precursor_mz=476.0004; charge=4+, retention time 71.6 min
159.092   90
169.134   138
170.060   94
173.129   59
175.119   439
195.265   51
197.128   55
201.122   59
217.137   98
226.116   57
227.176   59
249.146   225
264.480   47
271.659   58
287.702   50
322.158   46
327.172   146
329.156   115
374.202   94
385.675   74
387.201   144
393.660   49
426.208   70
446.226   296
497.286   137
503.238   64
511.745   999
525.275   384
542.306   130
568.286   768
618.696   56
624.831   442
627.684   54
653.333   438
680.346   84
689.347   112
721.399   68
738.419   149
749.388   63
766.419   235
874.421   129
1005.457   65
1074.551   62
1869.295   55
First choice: N(+0.98)GRPVQLLMGQYRPDR [95%]
Molecular formula: C81H133N27O24S; Calculated mass: 1899.9737 Da; Bonds covered: 9 of 15; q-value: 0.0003; Protein match: Transcriptional regulator, GntR family (Rmet_5870, Q1LAU7); Species: Cupriavidus metallidurans; Measured neutral mass: 1899.972 Da; Residues the ladder does not order: N1-R3, G10-R13, P14-D15
Peak labels:
y1	175.119
y3	387.201
y7^2+	446.226
y8^2+	511.745
y9^2+	568.286
y10^2+	624.831
b3	329.156
b4	426.208
b5	525.275
b6	653.333
b6^2+	327.172
b7	766.419
y7-17	874.421
y8-17	1005.457
y8-17^2+	503.238
y11-17^2+	680.346
b7-17	749.388
a5	497.286
a7	738.419
internal-PV-28	169.134
internal-PV	197.128
internal-LL	227.176

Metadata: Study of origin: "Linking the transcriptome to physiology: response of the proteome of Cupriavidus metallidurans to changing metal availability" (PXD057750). Source species: Cupriavidus metallidurans CH34. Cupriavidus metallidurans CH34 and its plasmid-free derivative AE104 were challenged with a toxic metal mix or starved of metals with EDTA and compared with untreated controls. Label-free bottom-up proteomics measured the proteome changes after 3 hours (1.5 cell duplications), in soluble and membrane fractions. The sample: medium: Tris-buffered mineral salt medium with sodium gluconate. Proteins were proteolysed with trypsin. The instrument in this experiment was Orbitrap Exploris 480; ions were fragmented by HCD.